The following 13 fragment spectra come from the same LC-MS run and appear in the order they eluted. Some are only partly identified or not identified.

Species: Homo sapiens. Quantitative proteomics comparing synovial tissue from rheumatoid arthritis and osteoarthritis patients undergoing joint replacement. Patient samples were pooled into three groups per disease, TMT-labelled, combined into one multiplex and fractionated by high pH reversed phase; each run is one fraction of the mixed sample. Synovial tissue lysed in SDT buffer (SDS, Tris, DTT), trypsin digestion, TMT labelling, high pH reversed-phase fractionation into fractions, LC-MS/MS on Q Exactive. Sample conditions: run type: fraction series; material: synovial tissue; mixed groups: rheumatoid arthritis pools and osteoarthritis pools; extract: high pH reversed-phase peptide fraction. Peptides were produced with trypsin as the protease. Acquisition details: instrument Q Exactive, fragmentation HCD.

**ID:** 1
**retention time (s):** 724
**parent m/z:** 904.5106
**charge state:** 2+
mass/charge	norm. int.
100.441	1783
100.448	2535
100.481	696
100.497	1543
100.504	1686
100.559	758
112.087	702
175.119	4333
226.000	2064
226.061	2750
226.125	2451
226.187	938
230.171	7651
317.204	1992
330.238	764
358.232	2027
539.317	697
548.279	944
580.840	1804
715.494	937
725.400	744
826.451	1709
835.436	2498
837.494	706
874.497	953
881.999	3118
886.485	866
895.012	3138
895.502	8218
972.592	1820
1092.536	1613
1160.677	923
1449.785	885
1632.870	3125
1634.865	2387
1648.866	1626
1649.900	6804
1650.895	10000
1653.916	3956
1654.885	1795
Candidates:
1. (+229.16)-QK(+229.16)QESTVGGGTTR with an M+1 precursor (very high)
Molecular formula: C69[13C]8H133N21[15N]2O26
Bond coverage: 6 of 12
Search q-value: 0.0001
Fragment matches:
| m/z | ion |
|---|---|
| 112.087 | imm(R-NH3) |
| 175.119 | y1 |
| 230.171 | tag ion |
| 330.238 | a1 |
| 358.232 | b1 |
| 548.279 | y6 |
| 580.840 | b6²⁺ |
| 715.494 | b2 |
| 725.400 | y12²⁺ |
| 835.436 | y9 |
| 895.012 | parent-H2O²⁺ |
| 895.502 | parent-NH3²⁺ |
| 972.592 | b4 |
| 1092.536 | y11 |
| 1160.677 | b6 |
| 1449.785 | y12 |

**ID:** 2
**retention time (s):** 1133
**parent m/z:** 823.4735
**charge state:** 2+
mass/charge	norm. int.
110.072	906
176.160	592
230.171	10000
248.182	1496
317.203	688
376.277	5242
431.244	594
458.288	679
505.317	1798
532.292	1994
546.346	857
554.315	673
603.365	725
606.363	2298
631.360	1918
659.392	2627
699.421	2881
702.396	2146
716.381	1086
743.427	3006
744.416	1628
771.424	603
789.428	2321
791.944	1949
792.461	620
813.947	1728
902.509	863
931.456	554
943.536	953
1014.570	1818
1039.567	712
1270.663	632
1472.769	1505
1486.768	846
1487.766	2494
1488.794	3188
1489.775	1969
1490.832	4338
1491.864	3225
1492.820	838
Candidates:
1. (+229.16)-SNTVASLHTEK(+229.16) with an M+1 precursor (very high)
Molecular formula: C65[13C]8H123N17[15N]2O23
Bond coverage: 10 of 10
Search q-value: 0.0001
Fragment matches:
| m/z | ion |
|---|---|
| 110.072 | imm(H) |
| 230.171 | tag ion |
| 317.203 | b1 |
| 376.277 | y1 |
| 431.244 | b2 |
| 505.317 | y2 |
| 532.292 | b3 |
| 603.365 | a4 |
| 606.363 | y3 |
| 631.360 | b4 |
| 702.396 | b5 |
| 743.427 | y4 |
| 771.424 | b6-H2O |
| 789.428 | b6 |
| 902.509 | b7 |
| 943.536 | y6 |
| 1014.570 | y7 |
| 1039.567 | b8 |

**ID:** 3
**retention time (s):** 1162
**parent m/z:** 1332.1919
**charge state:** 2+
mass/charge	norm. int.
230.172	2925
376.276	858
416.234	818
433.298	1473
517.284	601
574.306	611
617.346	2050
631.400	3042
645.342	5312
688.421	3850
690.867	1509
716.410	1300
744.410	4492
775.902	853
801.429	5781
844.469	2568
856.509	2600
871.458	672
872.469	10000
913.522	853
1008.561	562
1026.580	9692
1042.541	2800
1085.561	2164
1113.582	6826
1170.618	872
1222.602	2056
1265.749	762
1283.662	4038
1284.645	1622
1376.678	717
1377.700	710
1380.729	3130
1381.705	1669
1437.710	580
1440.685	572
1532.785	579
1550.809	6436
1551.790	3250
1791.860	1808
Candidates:
1. (+229.16)-GETGAVGAP(+15.99)GAP(+15.99)GPP(+15.99)GSP(+15.99)GPAGPTGK(+229.16) (low)
2. (+229.16)-GETGAVGAP(+15.99)GAP(+15.99)GP(+15.99)PGSP(+15.99)GPAGPTGK(+229.16) (very low)
The fragments leave the site open.
Fragment matches for the leading candidate:
| m/z | ion |
|---|---|
| 230.172 | tag ion |
| 376.276 | y1 |
| 416.234 | b2 |
| 433.298 | y2 |
| 517.284 | b3 |
| 574.306 | b4 |
| 617.346 | a5 |
| 631.400 | y4 |
| 645.342 | b5 |
| 688.421 | y5 |
| 690.867 | y13²⁺ |
| 744.410 | b6 |
| 775.902 | y15²⁺ |
| 801.429 | b7 |
| 844.469 | a8 |
| 856.509 | y7 |
| 872.469 | b8 |
| 913.522 | y8 |
| 1008.561 | y9-H2O |
| 1026.580 | y9 |
| 1042.541 | b10 |
| 1113.582 | b11 |
| 1170.618 | y11 |
| 1283.662 | b13 |
| 1380.729 | y13 |
| 1550.809 | y15 |

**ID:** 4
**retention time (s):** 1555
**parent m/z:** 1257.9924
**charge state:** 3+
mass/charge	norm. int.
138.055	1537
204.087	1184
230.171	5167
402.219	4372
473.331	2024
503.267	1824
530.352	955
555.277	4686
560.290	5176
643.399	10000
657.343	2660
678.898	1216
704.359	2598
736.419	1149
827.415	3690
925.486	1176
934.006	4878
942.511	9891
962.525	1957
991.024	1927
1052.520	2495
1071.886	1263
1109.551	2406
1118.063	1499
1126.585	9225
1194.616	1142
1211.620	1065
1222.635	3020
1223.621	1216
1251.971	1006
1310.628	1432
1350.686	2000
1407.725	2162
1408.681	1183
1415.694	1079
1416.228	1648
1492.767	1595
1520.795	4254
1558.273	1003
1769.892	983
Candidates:
1. (+229.16)-GDTGPP(+15.99)GPQGLQGLP(+15.99)GTGGPP(+15.99)GENGK(+229.16)P(+15.99)GEP(+15.99)GPK(+229.16) (moderate)
Fragment matches:
| m/z | ion |
|---|---|
| 230.171 | tag ion |
| 402.219 | b2 |
| 473.331 | y2 |
| 503.267 | b3 |
| 530.352 | y3 |
| 560.290 | b4 |
| 643.399 | y4 |
| 657.343 | b5 |
| 678.898 | y9²⁺ |
| 827.415 | b7 |
| 925.486 | y7-NH3 |
| 934.006 | y14²⁺ |
| 942.511 | y7 |
| 962.525 | y15²⁺ |
| 991.024 | y16²⁺ |
| 1052.520 | b9 |
| 1109.551 | b10 |
| 1118.063 | y19-NH3²⁺ |
| 1126.585 | y19²⁺ |
| 1211.620 | y21²⁺ |
| 1222.635 | b11 |
| 1251.971 | parent-H2O³⁺ |
| 1350.686 | b12 |
| 1407.725 | b13 |
| 1416.228 | y25-NH3²⁺ |
| 1492.767 | y27-H2O²⁺ |
| 1520.795 | b14 |

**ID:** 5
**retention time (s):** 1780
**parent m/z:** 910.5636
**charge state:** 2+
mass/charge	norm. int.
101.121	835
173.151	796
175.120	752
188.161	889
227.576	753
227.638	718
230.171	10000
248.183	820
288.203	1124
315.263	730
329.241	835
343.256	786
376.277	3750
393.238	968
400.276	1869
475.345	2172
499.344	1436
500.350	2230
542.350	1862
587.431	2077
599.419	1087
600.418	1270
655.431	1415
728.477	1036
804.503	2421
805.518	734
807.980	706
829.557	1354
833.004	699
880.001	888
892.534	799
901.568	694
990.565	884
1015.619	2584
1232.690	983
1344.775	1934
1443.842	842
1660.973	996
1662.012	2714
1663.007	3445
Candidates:
1. (+229.16)-K(+229.16)LEADSLEVK(+229.16) with an M+1 precursor (very high)
Molecular formula: C73[13C]12H146N15[15N]3O24
Bond coverage: 5 of 9
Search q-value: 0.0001
Fragment matches:
| m/z | ion |
|---|---|
| 230.171 | tag ion |
| 376.277 | y1 |
| 475.345 | y2 |
| 587.431 | b1 |
| 804.503 | y5 |
| 829.557 | b3 |
| 990.565 | y7 |
| 1015.619 | b5 |
| 1232.690 | y9 |
| 1344.775 | b8 |
| 1443.842 | b9 |

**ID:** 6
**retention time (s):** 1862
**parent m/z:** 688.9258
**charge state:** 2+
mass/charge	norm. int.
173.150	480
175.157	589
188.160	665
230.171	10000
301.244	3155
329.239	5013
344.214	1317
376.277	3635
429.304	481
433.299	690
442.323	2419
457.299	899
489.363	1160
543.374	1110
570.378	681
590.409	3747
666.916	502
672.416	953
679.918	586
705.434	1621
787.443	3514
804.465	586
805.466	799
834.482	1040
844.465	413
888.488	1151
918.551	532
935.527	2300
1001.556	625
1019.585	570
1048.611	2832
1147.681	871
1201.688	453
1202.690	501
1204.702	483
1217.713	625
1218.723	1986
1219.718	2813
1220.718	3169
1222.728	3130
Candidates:
1. (+229.16)-VLTEDTLK(+229.16) (very high)
Molecular formula: C56[13C]8H111N11[15N]2O19
Bond coverage: 7 of 7
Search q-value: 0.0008
Specificity: one end was not made by the enzyme
Fragment matches:
| m/z | ion |
|---|---|
| 230.171 | tag ion |
| 301.244 | a1 |
| 329.239 | b1 |
| 344.214 | y4-H2O²⁺ |
| 376.277 | y1 |
| 442.323 | b2 |
| 489.363 | y2 |
| 543.374 | b3 |
| 590.409 | y3 |
| 672.416 | b4 |
| 679.918 | parent-H2O²⁺ |
| 705.434 | y4 |
| 787.443 | b5 |
| 834.482 | y5 |
| 888.488 | b6 |
| 935.527 | y6 |
| 1048.611 | y7 |

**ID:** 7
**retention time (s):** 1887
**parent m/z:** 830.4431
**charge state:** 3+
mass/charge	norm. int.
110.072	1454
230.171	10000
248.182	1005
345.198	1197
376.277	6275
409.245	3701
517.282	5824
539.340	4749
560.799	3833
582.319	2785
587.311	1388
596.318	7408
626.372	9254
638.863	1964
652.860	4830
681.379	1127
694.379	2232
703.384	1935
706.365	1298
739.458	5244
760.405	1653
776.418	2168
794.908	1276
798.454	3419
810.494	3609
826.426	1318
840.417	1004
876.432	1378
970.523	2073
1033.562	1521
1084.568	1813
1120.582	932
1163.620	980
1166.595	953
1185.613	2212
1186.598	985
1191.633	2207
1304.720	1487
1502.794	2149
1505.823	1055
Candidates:
1. (+229.16)-DK(+229.16)DTDSAITNC(+57.02)ALSYK(+229.16) (very high)
Molecular formula: C98[13C]12H180N23[15N]3O36S
Bond coverage: 13 of 15
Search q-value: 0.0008
Specificity: one end was not made by the enzyme
Fragment matches:
| m/z | ion |
|---|---|
| 230.171 | tag ion |
| 345.198 | b1 |
| 376.277 | y1 |
| 409.245 | b3²⁺ |
| 517.282 | b5²⁺ |
| 539.340 | y2 |
| 560.799 | b6²⁺ |
| 587.311 | b7-H2O²⁺ |
| 596.318 | b7²⁺ |
| 626.372 | y3 |
| 652.860 | b8²⁺ |
| 694.379 | b9-H2O²⁺ |
| 703.384 | b9²⁺ |
| 739.458 | y4 |
| 760.405 | b10²⁺ |
| 810.494 | y5 |
| 840.417 | b11²⁺ |
| 970.523 | y6 |
| 1033.562 | b5 |
| 1084.568 | y7 |
| 1120.582 | b6 |
| 1185.613 | y8 |
| 1191.633 | b7 |
| 1304.720 | b8 |

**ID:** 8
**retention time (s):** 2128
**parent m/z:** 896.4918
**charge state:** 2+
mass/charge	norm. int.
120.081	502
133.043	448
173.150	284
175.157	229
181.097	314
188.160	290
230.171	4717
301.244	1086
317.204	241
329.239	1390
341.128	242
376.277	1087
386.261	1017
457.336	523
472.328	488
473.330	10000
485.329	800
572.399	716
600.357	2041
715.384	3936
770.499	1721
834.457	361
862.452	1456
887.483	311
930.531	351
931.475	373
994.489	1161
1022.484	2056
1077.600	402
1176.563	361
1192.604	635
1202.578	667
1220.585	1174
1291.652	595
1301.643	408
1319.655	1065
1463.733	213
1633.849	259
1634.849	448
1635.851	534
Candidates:
1. (+229.16)-VGVN(+0.98)DFC(+57.02)PTVPK(+229.16) (very high)
Molecular formula: C75[13C]8H132N16[15N]2O23S
Bond coverage: 10 of 11
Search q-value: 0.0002
Fragment matches:
| m/z | ion |
|---|---|
| 120.081 | imm(F) |
| 133.043 | imm(C(cam)) |
| 230.171 | tag ion |
| 301.244 | a1 |
| 329.239 | b1 |
| 376.277 | y1 |
| 386.261 | b2 |
| 457.336 | a3 |
| 473.330 | y2 |
| 485.329 | b3 |
| 572.399 | y3 |
| 600.357 | b4 |
| 715.384 | b5 |
| 770.499 | y5 |
| 834.457 | a6 |
| 862.452 | b6 |
| 887.483 | parent-H2O²⁺ |
| 930.531 | y6 |
| 994.489 | a7 |
| 1022.484 | b7 |
| 1077.600 | y7 |
| 1202.578 | b9-H2O |
| 1220.585 | b9 |
| 1291.652 | a10 |
| 1301.643 | b10-H2O |
| 1319.655 | b10 |
| 1463.733 | y11 |

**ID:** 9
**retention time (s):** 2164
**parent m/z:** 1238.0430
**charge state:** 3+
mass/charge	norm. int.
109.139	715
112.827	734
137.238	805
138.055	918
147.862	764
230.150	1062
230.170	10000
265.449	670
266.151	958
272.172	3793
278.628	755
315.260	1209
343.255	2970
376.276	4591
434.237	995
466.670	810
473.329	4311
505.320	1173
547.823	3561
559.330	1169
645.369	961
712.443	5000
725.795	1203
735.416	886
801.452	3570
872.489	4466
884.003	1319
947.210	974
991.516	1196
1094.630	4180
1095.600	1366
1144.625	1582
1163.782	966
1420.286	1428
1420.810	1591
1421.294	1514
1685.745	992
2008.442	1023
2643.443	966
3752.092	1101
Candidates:
1. (+229.16)-LTDELAPPK(+229.16)PPLPEGEVPPPRPPPPEEK(+229.16) with an M+1 precursor (high)
Molecular formula: C163[13C]12H279N36[15N]3O48
Bond coverage: 8 of 27
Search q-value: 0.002
Fragment matches:
| m/z | ion |
|---|---|
| 230.170 | tag ion |
| 266.151 | int(APP) |
| 315.260 | a1 |
| 343.255 | b1 |
| 376.276 | y1 |
| 505.320 | y2 |
| 559.330 | b3 |
| 712.443 | b9²⁺ |
| 735.416 | y11²⁺ |
| 801.452 | b5 |
| 872.489 | b6 |
| 1144.625 | y19²⁺ |
| 1420.286 | y22²⁺ |

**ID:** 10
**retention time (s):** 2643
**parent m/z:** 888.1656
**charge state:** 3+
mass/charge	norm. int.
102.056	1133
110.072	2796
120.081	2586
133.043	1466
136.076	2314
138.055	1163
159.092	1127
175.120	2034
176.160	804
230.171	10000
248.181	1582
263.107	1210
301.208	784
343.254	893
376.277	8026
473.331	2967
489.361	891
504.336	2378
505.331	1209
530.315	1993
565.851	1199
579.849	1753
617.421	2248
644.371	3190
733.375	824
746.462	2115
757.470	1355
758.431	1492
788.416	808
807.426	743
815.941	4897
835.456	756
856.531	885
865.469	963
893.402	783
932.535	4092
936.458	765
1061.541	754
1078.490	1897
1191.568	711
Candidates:
1. (+229.16)-K(+229.16)AENTGVELDDVWELQK(+229.16) with an M+1 precursor (very high)
Molecular formula: C110[13C]12H196N25[15N]3O37
Bond coverage: 10 of 16
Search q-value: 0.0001
Fragment matches:
| m/z | ion |
|---|---|
| 102.056 | imm(E) |
| 159.092 | imm(W) |
| 230.171 | tag ion |
| 376.277 | y1 |
| 504.336 | y2 |
| 530.315 | b6²⁺ |
| 579.849 | b7²⁺ |
| 617.421 | y3 |
| 644.371 | b8²⁺ |
| 746.462 | y4 |
| 758.431 | b10²⁺ |
| 807.426 | b11-NH3²⁺ |
| 815.941 | b11²⁺ |
| 865.469 | b12²⁺ |
| 932.535 | y5 |

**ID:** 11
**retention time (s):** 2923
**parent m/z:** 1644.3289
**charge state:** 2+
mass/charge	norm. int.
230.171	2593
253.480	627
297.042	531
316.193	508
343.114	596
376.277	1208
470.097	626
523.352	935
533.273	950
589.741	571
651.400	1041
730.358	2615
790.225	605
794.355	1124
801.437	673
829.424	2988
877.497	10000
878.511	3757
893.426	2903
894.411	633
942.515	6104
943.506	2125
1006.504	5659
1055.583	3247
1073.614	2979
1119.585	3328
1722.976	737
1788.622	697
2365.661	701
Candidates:
1. (+229.16)-SSEM(+15.99)NVLIPTEGGDFNEFPVPEQFK(+229.16) with an M+2 precursor (high)
2. (+229.16)-SSEM(+15.99)NVLIPTEGGDFN(+0.98)EFPVPEQFK(+229.16) with an M+1 precursor (very low)
Either deamidation, or the instrument picked a heavier isotope.
Molecular formula: C142[13C]8H227N31[15N]2O47S
Bond coverage: 10 of 24
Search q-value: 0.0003
Fragment matches for the leading candidate:
| m/z | ion |
|---|---|
| 230.171 | tag ion |
| 376.277 | y1 |
| 523.352 | y2 |
| 533.273 | b3 |
| 651.400 | y3 |
| 730.358 | b5-CH4SO |
| 794.355 | b5 |
| 829.424 | b6-CH4SO |
| 877.497 | y5 |
| 893.426 | b6 |
| 1006.504 | b7 |
| 1073.614 | y7 |
| 1119.585 | b8 |

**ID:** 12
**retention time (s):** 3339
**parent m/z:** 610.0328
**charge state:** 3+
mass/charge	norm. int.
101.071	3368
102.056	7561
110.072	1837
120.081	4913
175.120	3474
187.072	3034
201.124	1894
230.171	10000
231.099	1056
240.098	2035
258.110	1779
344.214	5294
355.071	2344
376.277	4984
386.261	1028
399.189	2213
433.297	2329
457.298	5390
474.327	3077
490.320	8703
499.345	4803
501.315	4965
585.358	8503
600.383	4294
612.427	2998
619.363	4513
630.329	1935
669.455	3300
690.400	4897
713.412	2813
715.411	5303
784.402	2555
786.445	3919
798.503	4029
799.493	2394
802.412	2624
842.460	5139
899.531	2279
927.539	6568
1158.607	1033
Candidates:
1. (+229.16)-VGILGEELADVGGVLR with an M+2 precursor (high)
Molecular formula: C78[13C]4H141N20[15N]O25
Bond coverage: 11 of 15
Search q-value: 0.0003
Fragment matches:
| m/z | ion |
|---|---|
| 102.056 | imm(E) |
| 175.120 | y1 |
| 230.171 | tag ion |
| 386.261 | b2 |
| 499.345 | b3 |
| 501.315 | y5 |
| 600.383 | y6 |
| 612.427 | b4 |
| 669.455 | b5 |
| 715.411 | y7 |
| 786.445 | y8 |
| 798.503 | b6 |
| 899.531 | y9 |
| 927.539 | b7 |

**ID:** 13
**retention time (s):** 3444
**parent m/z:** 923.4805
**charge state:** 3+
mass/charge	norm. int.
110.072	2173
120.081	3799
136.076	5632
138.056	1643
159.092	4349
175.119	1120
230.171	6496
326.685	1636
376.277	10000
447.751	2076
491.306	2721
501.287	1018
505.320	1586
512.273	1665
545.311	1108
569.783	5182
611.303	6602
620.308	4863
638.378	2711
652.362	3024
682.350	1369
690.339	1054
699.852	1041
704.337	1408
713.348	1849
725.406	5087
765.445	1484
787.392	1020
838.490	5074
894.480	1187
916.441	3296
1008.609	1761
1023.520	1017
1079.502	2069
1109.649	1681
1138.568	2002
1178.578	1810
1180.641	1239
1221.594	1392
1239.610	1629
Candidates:
1. (+229.16)-AVHDLEEDTWYATGILSFDK(+229.16) (very high)
Molecular formula: C121[13C]8H192N26[15N]2O39
Bond coverage: 14 of 19
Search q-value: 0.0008
Specificity: one end was not made by the enzyme
Fragment matches:
| m/z | ion |
|---|---|
| 110.072 | imm(H) |
| 120.081 | imm(F) |
| 136.076 | imm(Y) |
| 159.092 | imm(W) |
| 230.171 | tag ion |
| 326.685 | b4²⁺ |
| 376.277 | y1 |
| 447.751 | b6²⁺ |
| 491.306 | y2 |
| 512.273 | b7²⁺ |
| 569.783 | b8²⁺ |
| 611.303 | b9-H2O²⁺ |
| 620.308 | b9²⁺ |
| 638.378 | y3 |
| 652.362 | b4 |
| 704.337 | b10-H2O²⁺ |
| 713.348 | b10²⁺ |
| 725.406 | y4 |
| 765.445 | b5 |
| 838.490 | y5 |
| 894.480 | b6 |
| 1008.609 | y7 |
| 1023.520 | b7 |
| 1109.649 | y8 |
| 1138.568 | b8 |
| 1221.594 | b9-H2O |
| 1239.610 | b9 |